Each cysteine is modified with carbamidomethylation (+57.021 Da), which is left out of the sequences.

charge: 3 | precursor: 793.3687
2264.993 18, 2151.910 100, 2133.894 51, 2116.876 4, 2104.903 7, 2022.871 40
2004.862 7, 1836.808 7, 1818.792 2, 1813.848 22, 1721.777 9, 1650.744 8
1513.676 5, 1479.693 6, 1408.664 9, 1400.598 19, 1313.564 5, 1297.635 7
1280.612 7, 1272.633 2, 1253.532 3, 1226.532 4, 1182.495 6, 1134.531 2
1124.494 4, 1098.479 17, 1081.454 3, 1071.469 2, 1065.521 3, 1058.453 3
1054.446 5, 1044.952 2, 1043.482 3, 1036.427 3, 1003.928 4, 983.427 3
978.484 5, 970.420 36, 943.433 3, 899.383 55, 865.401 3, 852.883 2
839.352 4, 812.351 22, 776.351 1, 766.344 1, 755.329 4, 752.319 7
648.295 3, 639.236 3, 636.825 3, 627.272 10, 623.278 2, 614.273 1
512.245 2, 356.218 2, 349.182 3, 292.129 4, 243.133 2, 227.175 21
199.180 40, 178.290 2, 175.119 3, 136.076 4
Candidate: LLEGEDAHLSSQQASGQS[Formyl]YSSR, 90%
Modified residues: formylation on S18
Calculated mass: 2377.0782 Da
Matched intensity: 84%
Cleavages seen: 20 of 21
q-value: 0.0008
Protein: Keratin, type I cytoskeletal 16 (KRT16, P08779)
Location: 420-441
Neutral mass: 2377.084 Da
Order taken from the database: none
Peak identities: {"y1+": 175.119, "y3+": 349.182, "y4+": 512.245, "y5+": 627.272, "y6+": 755.329, "y7+": 812.351, "y8+": 899.383, "y9+": 970.420, "y10+": 1098.479, "y11+": 1226.532, "y12+": 1313.564, "y13+": 1400.598, "y14+": 1513.676, "y15+": 1650.744, "y16+": 1721.777, "y17+": 1836.808, "y18++": 983.427, "y19+": 2022.871, "y20+": 2151.910, "y21+": 2264.993, "b2+": 227.175, "b3+": 356.218, "b8+": 865.401, "b9+": 978.484, "b10+": 1065.521, "b12+": 1280.612, "b13+": 1408.664, "b14+": 1479.693, "y10-NH3+": 1081.454, "y16-NH3++": 852.883, "y17-H2O+": 1818.792, "y19-H2O+": 2004.862, "y20-H2O+": 2133.894, "y21-NH3++": 1124.494, "b11-H2O+": 1134.531, "a2+": 199.180, "internal-LE": 243.133, "imm(Y)": 136.076}

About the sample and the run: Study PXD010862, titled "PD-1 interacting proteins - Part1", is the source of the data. The origin of the sample is Mus musculus. Sample details: material: CD4+ effector T cells; extract: Strep-Tactin affinity purification of PD-1 complexes. Enzyme: trypsin. The instrument was Orbitrap Fusion Lumos. Fragment m/z values are singly charged equivalents where a charge could be assigned, and as recorded otherwise.